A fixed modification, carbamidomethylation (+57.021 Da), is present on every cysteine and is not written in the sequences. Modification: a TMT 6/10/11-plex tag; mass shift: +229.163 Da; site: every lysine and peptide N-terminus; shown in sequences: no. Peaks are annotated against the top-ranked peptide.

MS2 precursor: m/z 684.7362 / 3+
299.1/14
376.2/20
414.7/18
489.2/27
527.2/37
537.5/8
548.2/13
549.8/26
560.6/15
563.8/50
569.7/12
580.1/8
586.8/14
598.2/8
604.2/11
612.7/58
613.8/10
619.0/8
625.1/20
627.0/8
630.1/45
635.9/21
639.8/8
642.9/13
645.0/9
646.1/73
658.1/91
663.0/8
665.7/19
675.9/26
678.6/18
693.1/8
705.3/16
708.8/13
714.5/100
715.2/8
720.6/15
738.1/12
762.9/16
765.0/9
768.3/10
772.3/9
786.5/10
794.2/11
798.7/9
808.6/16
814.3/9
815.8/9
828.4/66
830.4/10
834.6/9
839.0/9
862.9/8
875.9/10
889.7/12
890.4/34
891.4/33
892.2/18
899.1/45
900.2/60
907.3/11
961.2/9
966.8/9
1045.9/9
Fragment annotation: 376.2 is y1, 489.2 is y2, 414.7 is y5^2+, 658.1 is y7^2+, 714.5 is y8^2+, 625.1 is b3, 738.1 is b4, 548.2 is b5^2+, 612.7 is b6^2+, 839.0 is b10^2+, 527.2 is b3-H3PO4, 563.8 is b6-H3PO4^2+, 828.4 is y5 or y10^2+
Proposed peptides: {"S[Phospho]LDIKEPEILK": "firm, 99%"}
Modified residues: phosphorylation on S1
Formula: C82[13C]12H162N16[15N]3O28P
Calculated monoisotopic mass: 2051.1888 Da
Error: -1.0 ppm
Cleavages seen: 6 of 10
Species: Homo sapiens
Measured neutral mass: 2051.187 Da

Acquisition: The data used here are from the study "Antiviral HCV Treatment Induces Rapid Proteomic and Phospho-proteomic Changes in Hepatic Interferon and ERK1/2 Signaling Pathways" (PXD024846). The sample is from Homo sapiens. Conditions of this sample: material: liver biopsy; clinical group: chronic hepatitis C virus infection; treatment: before and after direct-acting antiviral therapy mixed in TMT plex. For these measurements the instrument was Orbitrap Fusion. Expect fragment mass errors of up to 0.5 m/z.